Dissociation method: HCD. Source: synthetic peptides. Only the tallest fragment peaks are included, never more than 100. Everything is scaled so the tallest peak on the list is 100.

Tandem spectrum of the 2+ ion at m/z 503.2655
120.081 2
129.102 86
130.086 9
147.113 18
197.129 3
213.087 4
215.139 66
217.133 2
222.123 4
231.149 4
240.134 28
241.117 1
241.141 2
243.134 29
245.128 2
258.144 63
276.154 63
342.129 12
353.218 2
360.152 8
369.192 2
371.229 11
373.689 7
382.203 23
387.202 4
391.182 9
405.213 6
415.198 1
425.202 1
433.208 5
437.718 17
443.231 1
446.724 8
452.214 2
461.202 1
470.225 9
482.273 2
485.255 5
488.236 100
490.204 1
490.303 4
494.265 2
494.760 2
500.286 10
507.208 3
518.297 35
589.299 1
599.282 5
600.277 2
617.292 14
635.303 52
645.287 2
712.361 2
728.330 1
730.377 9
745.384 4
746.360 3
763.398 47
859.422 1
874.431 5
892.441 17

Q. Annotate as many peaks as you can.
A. {"488.24": "y_4", "129.10": "y_1-H2O", "215.14": "a_2", "276.15": "y_2", "258.14": "y_2-H2O", "635.30": "y_5", "763.40": "y_6", "518.30": "b_4", "243.13": "b_2", "382.20": "y_6++", "147.11": "y_1", "892.44": "y_7", "437.72": "y_7-H2O++", "617.29": "y_5-H2O", "342.13": "int. PDE", "371.23": "b_3", "500.29": "b_4-H2O", "130.09": "y_1-NH3", "730.38": "b_6", "470.23": "y_4-H2O", "391.18": "y_3", "446.72": "y_7++", "373.69": "y_6-NH3++", "405.21": "int. EKF", "874.43": "y_7-H2O", "387.20": "int. EKF-H2O", "213.09": "int. PD", "745.38": "y_6-H2O", "490.30": "a_4", "245.13": "int. FP", "712.36": "b_6-H2O", "353.22": "b_3-H2O", "120.08": "immonium F", "494.27": "precursor-H2O++", "217.13": "int. FP-CO", "859.42": "b_7"}

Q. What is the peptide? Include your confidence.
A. LEKFPDEK
Posterior probability: 99%

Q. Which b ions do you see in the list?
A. b2, b3, b4, b6 and b7.

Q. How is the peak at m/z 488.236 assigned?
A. The signal at m/z 488.236 corresponds to y_4, namely the last 4 residues (PDEK), charge 1+.

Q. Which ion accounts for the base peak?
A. The annotation at m/z 488.236 is y_4, which stands for the last 4 residues (PDEK), charge 1+.